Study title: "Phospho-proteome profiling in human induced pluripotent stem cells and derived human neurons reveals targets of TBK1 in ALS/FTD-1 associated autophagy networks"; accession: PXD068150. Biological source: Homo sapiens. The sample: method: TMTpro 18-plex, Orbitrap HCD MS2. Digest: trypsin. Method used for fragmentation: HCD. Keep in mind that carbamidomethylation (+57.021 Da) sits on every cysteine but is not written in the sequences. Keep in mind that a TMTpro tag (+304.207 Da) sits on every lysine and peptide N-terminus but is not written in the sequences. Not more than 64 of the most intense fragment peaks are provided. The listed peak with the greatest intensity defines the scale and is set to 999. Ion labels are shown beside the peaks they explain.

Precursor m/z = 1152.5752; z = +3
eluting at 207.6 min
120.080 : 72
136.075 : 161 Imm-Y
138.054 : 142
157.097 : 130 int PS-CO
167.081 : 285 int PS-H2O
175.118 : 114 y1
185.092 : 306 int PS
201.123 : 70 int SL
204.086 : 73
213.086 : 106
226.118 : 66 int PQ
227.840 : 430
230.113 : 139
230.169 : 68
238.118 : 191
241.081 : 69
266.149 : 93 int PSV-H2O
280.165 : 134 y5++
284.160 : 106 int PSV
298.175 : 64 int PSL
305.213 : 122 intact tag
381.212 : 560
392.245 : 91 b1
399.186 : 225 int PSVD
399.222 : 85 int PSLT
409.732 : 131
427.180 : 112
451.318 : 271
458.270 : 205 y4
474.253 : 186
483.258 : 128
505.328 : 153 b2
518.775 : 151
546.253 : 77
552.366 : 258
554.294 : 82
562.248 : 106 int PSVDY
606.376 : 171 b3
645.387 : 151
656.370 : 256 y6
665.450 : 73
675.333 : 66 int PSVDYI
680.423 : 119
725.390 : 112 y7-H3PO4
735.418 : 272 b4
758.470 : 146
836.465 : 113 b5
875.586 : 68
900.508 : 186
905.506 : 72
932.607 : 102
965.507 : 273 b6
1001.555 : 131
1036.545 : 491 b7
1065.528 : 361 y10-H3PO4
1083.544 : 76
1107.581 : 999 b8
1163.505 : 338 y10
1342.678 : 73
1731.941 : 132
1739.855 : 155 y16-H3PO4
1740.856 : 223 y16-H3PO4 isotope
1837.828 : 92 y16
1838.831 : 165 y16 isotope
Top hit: SLTETEAAPSLTLPSVDYIPQDS[Phospho]PTPSVR
Confidence: 0.98
PTMs: phosphorylation on S23 | Chemical formula: C142[13C]7H241N34[15N]2O55P | Monoisotopic mass: 3454.7081 Da | Bonds covered: 14 of 28 | Source protein: Uncharacterized protein C6orf132 (C6orf132, Q5T0Z8) | Position in protein: 536-564 | Observed mass: 3454.704 Da